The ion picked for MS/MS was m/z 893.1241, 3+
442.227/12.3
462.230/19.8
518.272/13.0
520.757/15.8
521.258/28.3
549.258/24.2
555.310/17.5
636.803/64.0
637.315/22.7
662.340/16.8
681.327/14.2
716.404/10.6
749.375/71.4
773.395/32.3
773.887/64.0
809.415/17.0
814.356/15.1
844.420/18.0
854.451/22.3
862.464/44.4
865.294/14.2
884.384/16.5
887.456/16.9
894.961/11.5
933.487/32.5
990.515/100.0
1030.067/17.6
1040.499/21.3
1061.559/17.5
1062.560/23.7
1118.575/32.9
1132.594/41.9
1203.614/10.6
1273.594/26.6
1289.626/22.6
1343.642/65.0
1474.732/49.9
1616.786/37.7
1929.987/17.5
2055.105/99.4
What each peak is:
- 462.230: y_4
- 520.757: b_11^2
- 549.258: y_5
- 636.803: b_13-H2O^2
- 662.340: y_6
- 681.327: b_14^2
- 749.375: y_7
- 773.395: b_16^2
- 844.420: b_18^2
- 854.451: b_9
- 862.464: y_8
- 887.456: p-NH3^3
- 933.487: y_9
- 990.515: y_10
- 1040.499: b_11
- 1061.559: y_11
- 1132.594: y_12
- 1203.614: y_13
- 1343.642: b_14-H2O
- 1474.732: b_15
- 1616.786: b_17
Sequence: AAFVAGHSLGEYSALAAAGAISLSDTAR
Estimated probability: 0.90
Mods: none; Formula: C117H185N33O39; Mass error: -0.1 ppm; Intensity explained: 60%; Protein: Malonyl CoA-acyl carrier protein transacylase (CCNA_01746, A0A0H3C853); Protein's organism: Caulobacter vibrioides; Precursor neutral mass: 2676.350 Da

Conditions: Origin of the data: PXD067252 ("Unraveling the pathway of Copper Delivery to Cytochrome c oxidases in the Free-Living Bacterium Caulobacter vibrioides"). The sample was obtained from Caulobacter vibrioides NA1000. Sample conditions: strain: NA1000; material: whole cells. Protein digestion was performed with trypsin. Data acquired on timsTOF Pro.